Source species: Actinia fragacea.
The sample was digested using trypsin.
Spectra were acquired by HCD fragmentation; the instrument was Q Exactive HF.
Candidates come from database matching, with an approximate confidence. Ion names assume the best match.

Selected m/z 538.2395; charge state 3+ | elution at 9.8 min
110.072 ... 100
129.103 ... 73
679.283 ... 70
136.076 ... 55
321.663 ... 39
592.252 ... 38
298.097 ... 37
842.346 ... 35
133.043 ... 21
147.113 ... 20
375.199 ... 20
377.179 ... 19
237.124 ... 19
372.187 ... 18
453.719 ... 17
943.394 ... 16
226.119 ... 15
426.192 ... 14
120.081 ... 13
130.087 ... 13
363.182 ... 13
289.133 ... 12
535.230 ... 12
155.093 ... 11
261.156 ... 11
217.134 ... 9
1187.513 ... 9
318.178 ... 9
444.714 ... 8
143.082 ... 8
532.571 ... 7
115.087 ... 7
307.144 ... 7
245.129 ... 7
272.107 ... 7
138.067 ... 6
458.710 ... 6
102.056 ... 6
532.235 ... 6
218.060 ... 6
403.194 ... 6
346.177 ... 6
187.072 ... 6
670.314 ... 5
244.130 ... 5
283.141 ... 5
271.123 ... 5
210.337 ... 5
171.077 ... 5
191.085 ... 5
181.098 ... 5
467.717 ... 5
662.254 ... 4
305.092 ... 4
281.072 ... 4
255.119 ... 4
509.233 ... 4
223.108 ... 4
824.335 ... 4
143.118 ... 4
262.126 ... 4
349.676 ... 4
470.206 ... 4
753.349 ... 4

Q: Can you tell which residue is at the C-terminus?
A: K (lysine).

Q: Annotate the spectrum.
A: 147.113 y1 +K, 261.156 y2 +N, 318.178 y3 +G, 375.199 y4 +G, 535.230 y5 +C(+57.02), 592.252 y6 +G, 679.283 y7 +S, 842.346 y8 +Y, 943.394 y9 +T, 1187.513 y11 +PF, 298.097 b2 +HC(+57.02), 426.192 b3 +K, 262.126 b4²⁺ +P, 670.314 b5 +F, 467.717 b7²⁺ +TY, 129.103 y1-H2O, 130.087 y1-NH3, 244.130 y2-NH3, 662.254 y7-NH3, 824.335 y8-H2O, 753.349 b6-H2O, 377.179 b6-H2O²⁺, 458.710 b7-H2O²⁺, 532.235 prec-H2O³⁺, 217.134 int PF-CO, 218.060 int GC(+57.02), 245.129 int PF, 289.133 int C(+57.02)K, 305.092 int SGC(+57.02), 346.177 int PFT, 110.072 H immonium, 120.081 F immonium, 133.043 C(cam) immonium, 136.076 Y immonium, 532.571 prec-H2O³⁺ isotope

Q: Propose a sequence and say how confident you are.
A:
1. HC(+57.02)KPFTYSGC(+57.02)GGNK (0.99)

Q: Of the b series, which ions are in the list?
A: b2, b3, b4, b5 and b7.

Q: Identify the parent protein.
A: KappaPI-actitoxin-Avd3e-like (LOC116295041, A0A6P8HTQ4, Actinia tenebrosa), residues 105 to 118.

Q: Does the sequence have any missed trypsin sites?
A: None were missed.

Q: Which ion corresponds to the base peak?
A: The peak at m/z 110.072 comes from H immonium, that is, the immonium ion of histidine.